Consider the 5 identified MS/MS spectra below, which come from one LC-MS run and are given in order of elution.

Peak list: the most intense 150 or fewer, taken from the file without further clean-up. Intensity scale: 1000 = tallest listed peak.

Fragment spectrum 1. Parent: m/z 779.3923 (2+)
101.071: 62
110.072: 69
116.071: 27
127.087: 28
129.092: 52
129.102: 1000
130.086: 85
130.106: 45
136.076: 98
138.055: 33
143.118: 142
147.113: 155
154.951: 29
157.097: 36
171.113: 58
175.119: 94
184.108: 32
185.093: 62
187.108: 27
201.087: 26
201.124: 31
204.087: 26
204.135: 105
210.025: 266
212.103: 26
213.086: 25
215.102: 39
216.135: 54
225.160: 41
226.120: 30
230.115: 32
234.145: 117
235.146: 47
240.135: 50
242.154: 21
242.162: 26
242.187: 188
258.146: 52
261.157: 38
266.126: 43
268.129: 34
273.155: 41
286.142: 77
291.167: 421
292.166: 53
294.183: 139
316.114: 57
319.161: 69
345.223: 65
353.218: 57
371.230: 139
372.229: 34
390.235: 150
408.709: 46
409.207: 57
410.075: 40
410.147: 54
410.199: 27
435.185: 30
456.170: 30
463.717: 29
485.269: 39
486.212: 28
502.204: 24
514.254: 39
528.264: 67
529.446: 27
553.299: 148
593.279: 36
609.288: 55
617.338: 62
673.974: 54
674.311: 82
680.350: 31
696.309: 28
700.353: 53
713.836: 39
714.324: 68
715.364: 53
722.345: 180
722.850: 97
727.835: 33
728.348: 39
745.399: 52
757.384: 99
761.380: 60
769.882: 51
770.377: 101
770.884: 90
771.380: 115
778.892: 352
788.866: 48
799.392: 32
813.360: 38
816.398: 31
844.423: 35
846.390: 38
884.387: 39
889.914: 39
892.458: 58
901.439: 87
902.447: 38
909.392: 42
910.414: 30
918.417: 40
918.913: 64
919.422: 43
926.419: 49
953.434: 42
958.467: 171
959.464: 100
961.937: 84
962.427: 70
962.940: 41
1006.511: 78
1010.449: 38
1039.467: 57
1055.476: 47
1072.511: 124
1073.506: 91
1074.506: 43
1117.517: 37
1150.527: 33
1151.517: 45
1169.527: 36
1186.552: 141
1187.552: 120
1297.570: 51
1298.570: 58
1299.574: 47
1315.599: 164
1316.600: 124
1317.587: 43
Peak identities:
mz,ion
147.113,y1
234.145,y2
291.167,y3
390.235,y4
553.299,y5
757.384,y7
844.423,y8
901.439,y9
958.467,y10
1072.511,y11
1186.552,y12
1315.599,y13
722.345,y14++
242.187,b2
371.230,b3
485.269,b4
129.102,y1-H2O
130.086,y1-NH3
216.135,y2-H2O
273.155,y3-H2O
372.229,y4-H2O
1055.476,y11-NH3
1169.527,y12-NH3
1297.570,y13-H2O
1298.570,y13-NH3
713.836,y14-NH3++
225.160,b2-NH3
353.218,b3-H2O
1150.527,b11-NH3
769.882,prec-H2O++
770.377,prec-NH3++
778.892,prec++
157.097,internal VG
240.135,internal KE-H2O
258.146,internal KE
136.076,immonium Y
130.106,y1-H2O iso1
235.146,y2 iso1
722.850,y14++ iso1
770.884,prec-NH3++ iso1
771.380,prec-NH3++ iso2
902.447,y9 iso1
959.464,y10 iso1
1073.506,y11 iso1
1074.506,y11 iso2
1187.552,y12 iso1
1299.574,y13-NH3 iso1
1316.600,y13 iso1
Possible sequences:
* LKENNGGSGFYVGSK as its M+1 isotope: 0.99
PTMs: none; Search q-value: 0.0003; Order not fixed by the main ion series: G9-F10

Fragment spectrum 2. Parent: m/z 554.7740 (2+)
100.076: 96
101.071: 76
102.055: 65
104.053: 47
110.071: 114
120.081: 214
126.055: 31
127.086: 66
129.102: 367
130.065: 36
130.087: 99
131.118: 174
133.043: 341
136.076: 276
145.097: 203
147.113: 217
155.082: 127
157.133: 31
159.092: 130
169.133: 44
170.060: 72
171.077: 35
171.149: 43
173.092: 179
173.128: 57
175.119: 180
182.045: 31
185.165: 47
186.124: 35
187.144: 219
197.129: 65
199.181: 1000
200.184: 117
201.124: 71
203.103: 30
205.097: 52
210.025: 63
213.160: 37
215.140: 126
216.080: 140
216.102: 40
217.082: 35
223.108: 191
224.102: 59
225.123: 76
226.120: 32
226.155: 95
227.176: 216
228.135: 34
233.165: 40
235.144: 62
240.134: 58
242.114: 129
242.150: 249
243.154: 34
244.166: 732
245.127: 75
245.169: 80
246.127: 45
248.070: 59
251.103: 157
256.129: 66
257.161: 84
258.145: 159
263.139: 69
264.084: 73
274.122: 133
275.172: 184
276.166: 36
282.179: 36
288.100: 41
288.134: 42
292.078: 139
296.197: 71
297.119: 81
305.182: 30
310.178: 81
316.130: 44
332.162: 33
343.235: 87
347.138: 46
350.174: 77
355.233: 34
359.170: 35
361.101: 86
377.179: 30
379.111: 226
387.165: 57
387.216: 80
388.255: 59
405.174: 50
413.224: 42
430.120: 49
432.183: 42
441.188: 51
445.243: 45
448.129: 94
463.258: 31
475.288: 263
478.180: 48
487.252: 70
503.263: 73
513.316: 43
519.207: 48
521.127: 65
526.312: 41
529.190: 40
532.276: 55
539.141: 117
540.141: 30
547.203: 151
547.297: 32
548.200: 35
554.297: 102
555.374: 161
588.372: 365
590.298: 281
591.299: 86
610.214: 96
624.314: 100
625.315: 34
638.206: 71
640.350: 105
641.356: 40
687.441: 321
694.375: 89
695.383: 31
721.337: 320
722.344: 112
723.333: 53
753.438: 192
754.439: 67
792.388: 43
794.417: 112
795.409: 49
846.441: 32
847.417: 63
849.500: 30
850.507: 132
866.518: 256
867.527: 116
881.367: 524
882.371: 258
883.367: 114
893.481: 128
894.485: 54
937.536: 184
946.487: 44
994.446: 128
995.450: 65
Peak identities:
mz,ion
147.113,y1
244.166,y2
343.235,y3
503.263,y4
590.298,y5
721.337,y6
881.367,y7
441.188,y7++
994.446,y8
227.176,b2
129.102,y1-H2O
130.087,y1-NH3
226.155,y2-H2O
432.183,y7-H2O++
199.181,a2
347.138,internal SC[+57.0215]V
361.101,internal C[+57.0215]MS-H2O
379.111,internal C[+57.0215]MS
478.180,internal MSC[+57.0215]V
539.141,internal C[+57.0215]MSC[+57.0215]
104.053,immonium M
133.043,immonium C(cam)
200.184,a2 iso1
245.169,y2 iso1
540.141,internal C[+57.0215]MSC[+57.0215] iso1
591.299,y5 iso1
722.344,y6 iso1
882.371,y7 iso1
883.367,y7 iso2
995.450,y8 iso1
Possible sequences:
* ILC[+57.0215]MSC[+57.0215]VPK as its M+1 isotope: 0.99
PTMs: carbamidomethylation on C3 and carbamidomethylation on C6; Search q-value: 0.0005; Order not fixed by the main ion series: none

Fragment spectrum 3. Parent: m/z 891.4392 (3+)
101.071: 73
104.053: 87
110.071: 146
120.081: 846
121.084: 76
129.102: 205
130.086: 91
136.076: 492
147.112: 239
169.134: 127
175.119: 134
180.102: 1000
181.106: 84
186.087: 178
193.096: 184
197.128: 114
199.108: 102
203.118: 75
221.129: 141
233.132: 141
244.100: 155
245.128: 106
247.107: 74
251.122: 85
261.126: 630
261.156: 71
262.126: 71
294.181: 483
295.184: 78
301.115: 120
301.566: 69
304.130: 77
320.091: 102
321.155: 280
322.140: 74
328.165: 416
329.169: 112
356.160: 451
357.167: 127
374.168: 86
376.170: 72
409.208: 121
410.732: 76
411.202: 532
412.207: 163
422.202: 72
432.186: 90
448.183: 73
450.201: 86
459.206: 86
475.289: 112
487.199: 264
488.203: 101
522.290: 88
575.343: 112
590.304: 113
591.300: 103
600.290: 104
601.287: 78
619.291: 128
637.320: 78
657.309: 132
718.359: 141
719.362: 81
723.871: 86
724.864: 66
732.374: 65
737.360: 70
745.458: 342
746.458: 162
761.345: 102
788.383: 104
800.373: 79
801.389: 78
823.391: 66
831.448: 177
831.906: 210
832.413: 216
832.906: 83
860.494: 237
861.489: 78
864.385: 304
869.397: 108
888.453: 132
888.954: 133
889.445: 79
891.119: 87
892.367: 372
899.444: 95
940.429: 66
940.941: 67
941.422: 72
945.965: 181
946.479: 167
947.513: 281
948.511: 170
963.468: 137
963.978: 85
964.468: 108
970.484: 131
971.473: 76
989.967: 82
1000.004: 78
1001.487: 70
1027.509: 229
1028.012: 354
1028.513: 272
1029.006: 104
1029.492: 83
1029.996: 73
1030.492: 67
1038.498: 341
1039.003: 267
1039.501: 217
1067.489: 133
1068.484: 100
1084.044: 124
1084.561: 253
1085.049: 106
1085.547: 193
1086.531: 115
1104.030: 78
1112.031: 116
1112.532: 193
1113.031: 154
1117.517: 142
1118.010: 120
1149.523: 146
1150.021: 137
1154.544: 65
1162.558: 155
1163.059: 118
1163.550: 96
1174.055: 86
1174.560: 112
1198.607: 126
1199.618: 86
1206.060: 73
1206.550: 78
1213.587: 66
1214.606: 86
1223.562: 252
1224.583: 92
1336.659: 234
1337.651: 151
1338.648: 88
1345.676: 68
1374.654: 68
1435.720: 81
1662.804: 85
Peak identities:
mz,ion
147.112,y1
475.289,y4
737.360,y6
1067.489,y9
1223.562,y11
1336.659,y12
1435.720,y13
718.359,y13++
899.444,y17++
963.468,y19++
1027.509,y21++
1084.044,y22++
374.168,b3
724.864,b15++
129.102,y1-H2O
130.086,y1-NH3
1149.523,y10-NH3
1214.606,y24-NH3++
356.160,b3-H2O
487.199,b4-H2O
600.290,b5-H2O
657.309,b6-H2O
199.108,a2
186.087,internal GAG
376.170,internal PFM
104.053,immonium M
110.071,immonium H
120.081,immonium F
121.084,immonium F iso1
488.203,b4-H2O iso1
963.978,y19++ iso1
1028.012,y21++ iso1
1028.513,y21++ iso2
1029.006,y21++ iso3
1068.484,y9 iso1
1337.651,y12 iso1
1338.648,y12 iso2
Possible sequences:
* EPFMLGAGAGPAHVLGVNSEMMNTIK as its M+1 isotope: 0.90
PTMs: none; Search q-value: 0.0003; Order not fixed by the main ion series: E1-F3, G6-A7, G8-A9, G10-H13, G16-V17, N18-E20, N23-I25

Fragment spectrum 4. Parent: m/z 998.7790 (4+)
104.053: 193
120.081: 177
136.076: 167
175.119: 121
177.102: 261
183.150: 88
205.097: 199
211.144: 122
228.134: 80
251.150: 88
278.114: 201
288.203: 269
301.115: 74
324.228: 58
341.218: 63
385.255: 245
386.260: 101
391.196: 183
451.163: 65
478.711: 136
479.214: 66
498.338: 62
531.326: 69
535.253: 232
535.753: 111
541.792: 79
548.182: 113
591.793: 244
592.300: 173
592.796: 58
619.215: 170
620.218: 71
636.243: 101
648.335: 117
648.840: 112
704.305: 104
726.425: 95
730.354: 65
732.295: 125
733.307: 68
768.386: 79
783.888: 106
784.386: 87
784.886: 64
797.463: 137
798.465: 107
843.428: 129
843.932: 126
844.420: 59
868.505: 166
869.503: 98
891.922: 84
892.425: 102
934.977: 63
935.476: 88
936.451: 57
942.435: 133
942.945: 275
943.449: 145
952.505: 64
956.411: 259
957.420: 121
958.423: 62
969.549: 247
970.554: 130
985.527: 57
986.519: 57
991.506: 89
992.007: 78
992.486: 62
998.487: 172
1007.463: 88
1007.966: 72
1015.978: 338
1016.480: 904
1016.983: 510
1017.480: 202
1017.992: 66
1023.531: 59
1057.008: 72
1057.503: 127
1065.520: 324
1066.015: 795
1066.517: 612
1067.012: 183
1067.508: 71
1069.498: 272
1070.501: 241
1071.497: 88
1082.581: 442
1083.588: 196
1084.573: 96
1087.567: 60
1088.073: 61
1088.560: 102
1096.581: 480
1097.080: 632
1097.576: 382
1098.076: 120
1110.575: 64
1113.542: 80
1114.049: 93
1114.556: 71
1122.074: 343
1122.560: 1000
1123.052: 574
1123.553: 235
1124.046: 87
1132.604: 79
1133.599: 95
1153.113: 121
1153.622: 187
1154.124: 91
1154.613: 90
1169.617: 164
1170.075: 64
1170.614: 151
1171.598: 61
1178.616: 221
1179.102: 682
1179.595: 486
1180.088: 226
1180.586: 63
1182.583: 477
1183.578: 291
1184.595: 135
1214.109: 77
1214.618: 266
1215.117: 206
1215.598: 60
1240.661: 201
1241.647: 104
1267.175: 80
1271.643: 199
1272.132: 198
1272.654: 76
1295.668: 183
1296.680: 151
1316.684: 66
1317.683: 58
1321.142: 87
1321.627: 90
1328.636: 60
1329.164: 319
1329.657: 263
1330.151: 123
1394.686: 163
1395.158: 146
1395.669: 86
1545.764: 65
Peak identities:
mz,ion
175.119,y1
288.203,y2
531.326,y4
985.527,y8
1082.581,y9
541.792,y9++
1169.617,y10
1240.661,y11
934.977,y17++
991.506,y18++
1096.581,y20++
1153.113,y21++
251.150,b2
956.411,b8
478.711,b8++
1069.498,b9
535.253,b9++
1182.583,b10
591.793,b10++
1295.668,b11
648.335,b11++
843.428,b14++
1087.567,y20-H2O++
301.115,internal NDA
324.228,internal IIP
341.218,internal NII
391.196,internal IYN
104.053,immonium M
136.076,immonium Y
479.214,b8++ iso1
535.753,b9++ iso1
592.300,b10++ iso1
648.840,b11++ iso1
843.932,b14++ iso1
935.476,y17++ iso1
957.420,b8 iso1
958.423,b8 iso2
992.007,y18++ iso1
1070.501,b9 iso1
1071.497,b9 iso2
1083.588,y9 iso1
1088.073,y20-H2O++ iso1
1097.080,y20++ iso1
1097.576,y20++ iso2
1098.076,y20++ iso3
1153.622,y21++ iso1
1154.124,y21++ iso2
1170.614,y10 iso1
1183.578,b10 iso1
1296.680,b11 iso1
Possible sequences:
* HLTETMNELLIYNIIPIINTNDAIASPPELDKDLR as its M+2 isotope: 0.85
PTMs: none; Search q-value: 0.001; Order not fixed by the main ion series: H1-L2, T3-E8, Y12-I14, P16-I17, N19-I24, P28-D31, K32-D33

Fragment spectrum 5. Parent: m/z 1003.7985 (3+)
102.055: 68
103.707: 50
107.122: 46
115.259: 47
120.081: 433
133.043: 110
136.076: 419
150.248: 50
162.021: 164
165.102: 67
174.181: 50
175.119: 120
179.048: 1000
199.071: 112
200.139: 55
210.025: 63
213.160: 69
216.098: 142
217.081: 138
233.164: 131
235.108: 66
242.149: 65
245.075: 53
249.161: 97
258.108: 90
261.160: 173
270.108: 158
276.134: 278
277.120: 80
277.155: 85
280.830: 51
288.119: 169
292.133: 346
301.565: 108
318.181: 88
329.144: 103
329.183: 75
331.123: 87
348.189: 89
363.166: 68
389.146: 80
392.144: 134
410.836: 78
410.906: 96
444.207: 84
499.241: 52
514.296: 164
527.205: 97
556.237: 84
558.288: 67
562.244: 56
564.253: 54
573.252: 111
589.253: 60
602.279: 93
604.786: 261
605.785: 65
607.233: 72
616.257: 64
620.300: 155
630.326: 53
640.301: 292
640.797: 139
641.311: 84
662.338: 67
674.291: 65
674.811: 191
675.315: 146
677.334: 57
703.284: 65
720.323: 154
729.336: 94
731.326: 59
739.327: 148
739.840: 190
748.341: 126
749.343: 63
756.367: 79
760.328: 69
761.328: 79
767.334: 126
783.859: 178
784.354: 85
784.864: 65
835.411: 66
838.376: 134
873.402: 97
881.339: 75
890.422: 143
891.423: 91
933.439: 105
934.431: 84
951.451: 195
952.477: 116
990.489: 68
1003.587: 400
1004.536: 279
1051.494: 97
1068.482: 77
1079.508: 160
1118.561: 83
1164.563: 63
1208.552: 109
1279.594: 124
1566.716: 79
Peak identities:
mz,ion
179.048,y1
292.133,y2
1068.482,y9
276.134,b2
363.166,b3
620.300,b6
767.334,b7
838.376,b8
951.451,b9
1079.508,b10
1208.552,b11
1279.594,b12
1566.716,b15
389.146,y3-NH3
881.339,y7-NH3
933.439,b9-H2O
270.108,internal EAS-H2O
288.119,internal EAS
318.181,internal GLF
329.144,internal QEA
329.183,internal TNL
331.123,internal DTN
348.189,internal AYL
392.144,internal FED
444.207,internal DTNL
102.055,immonium E
120.081,immonium F
133.043,immonium C(cam)
136.076,immonium Y
Possible sequences:
* FQSSAVM[+15.9949]ALQEASEAYLVGLFEDTNLC[+57.0215]: 0.99
PTMs: oxidation on M7 and carbamidomethylation on C27; Precursor error: -1.6 ppm; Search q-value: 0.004; Order not fixed by the main ion series: F1-Q2, S4-V6, S13-A15, Y16-V18, G19-N25

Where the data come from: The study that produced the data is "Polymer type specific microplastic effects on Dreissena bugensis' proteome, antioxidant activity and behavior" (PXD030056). The analysed material came from Dreissena rostriformis bugensis. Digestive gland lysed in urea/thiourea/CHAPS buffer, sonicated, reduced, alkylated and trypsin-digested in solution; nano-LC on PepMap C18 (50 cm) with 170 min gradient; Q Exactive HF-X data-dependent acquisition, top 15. Proteins were proteolysed with trypsin. Mass spectrometer used: Q Exactive HF-X.